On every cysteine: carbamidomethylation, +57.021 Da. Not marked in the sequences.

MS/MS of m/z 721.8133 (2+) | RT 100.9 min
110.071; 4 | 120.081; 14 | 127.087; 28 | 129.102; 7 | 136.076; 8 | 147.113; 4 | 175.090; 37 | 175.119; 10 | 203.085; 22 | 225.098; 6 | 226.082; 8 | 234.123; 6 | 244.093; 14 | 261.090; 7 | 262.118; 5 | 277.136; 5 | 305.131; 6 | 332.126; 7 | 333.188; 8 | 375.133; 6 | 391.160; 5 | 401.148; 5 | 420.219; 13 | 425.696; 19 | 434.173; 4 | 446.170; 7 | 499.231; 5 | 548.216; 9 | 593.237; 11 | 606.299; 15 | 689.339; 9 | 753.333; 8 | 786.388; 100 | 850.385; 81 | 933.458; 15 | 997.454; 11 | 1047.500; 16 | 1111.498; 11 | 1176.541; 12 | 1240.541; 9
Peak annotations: 175.12 -> y1, 333.19 -> y3, 420.22 -> y4, 606.30 -> y5, 753.33 -> y6, 850.39 -> y7, 425.70 -> y7^2, 997.45 -> y8, 499.23 -> y8^2, 1111.50 -> y9, 1240.54 -> y10, 203.09 -> b2, 332.13 -> b3, 446.17 -> b4, 593.24 -> b5, 689.34 -> y6-CH4SO, 786.39 -> y7-CH4SO, 933.46 -> y8-CH4SO, 1047.50 -> y9-CH4SO, 1176.54 -> y10-CH4SO, 175.09 -> a2, 226.08 -> int(EN-H2O), 234.12 -> int(NF-CO), 244.09 -> int(EN), 261.09 -> int(ME), 262.12 -> int(NF), 375.13 -> int(MEN), 391.16 -> int(ENF), 120.08 -> imm(F)
Top candidate: AMENFPM[Oxidation]WSGTR
Confidence: 99%
Precursor mass error: +0.1 ppm | Bond coverage: 9 of 11 | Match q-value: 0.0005 | Stretches of unproven order: A1-M2, G10-T11

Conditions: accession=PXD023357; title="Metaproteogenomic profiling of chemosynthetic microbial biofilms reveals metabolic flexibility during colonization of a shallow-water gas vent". The sample: organism: microbial mat metagenome (Epsilon- and Gammaproteobacteria); material: filamentous microbial biofilm; setting: shallow-water marine gas vent, about 3 m depth; extract: total protein, Laemmli buffer and urea, in-gel trypsin digest; method: label-free nanoLC-MS/MS, C18, Q Exactive HF, data-dependent acquisition. Digested with trypsin.